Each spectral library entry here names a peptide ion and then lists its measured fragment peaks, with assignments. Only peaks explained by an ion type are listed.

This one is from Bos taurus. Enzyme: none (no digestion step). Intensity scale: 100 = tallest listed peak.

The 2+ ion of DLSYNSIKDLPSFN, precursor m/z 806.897
120.080:100 = imm(F);
133.060:15 = y1;
136.075:50 = imm(Y);
201.123:22 = a2;
229.117:14 = b2;
280.128:14 = y2;
298.139:10 = b3-18;
316.149:10 = b3;
464.212:32 = y4;
803.396:12 = y7-17;
820.419:13 = y7;
1020.534:15 = y9;
1036.487:27 = b9;
1134.573:13 = y10;
1149.573:48 = b10
Match confidence: near certain

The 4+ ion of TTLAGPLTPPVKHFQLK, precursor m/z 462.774
110.071:2 = imm(H);
129.102:4 = y1-18;
130.086:4 = y1-17;
147.112:2 = y1;
157.133:3 = int(LA-28);
175.107:5 = a2;
185.092:2 = b2-18;
185.128:2 = int(LA);
203.102:5 = b2;
260.196:2 = y2;
294.181:2 = int(PPV);
298.175:2 = b3-18;
369.212:3 = b4-18;
426.232:4 = b5-18;
444.243:6 = b5;
523.286:2 = b6-18;
535.323:3 = y4;
541.293:3 = b6;
636.369:3 = b7-18;
654.385:4 = b7;
672.381:6 = y5;
800.473:4 = y6;
899.545:2 = y7;
996.595:32 = y8;
1093.649:100 = y9;
1176.685:3 = b12;
1194.693:18 = y10;
1289.765:4 = y11-18;
1386.823:4 = y12-18;
1404.835:11 = y12;
1443.846:5 = y13-18;
1461.854:9 = y13;
1514.878:4 = y14-18;
1532.891:6 = y14
Match confidence: near certain

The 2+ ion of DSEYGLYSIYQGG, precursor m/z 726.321
102.055:27 = imm(E);
133.060:61 = y2;
136.075:100 = imm(Y);
203.066:57 = b2;
243.108:69 = y3-18;
261.119:95 = y3;
332.108:93 = b3;
424.182:66 = y4;
665.275:87 = b6
Match confidence: near certain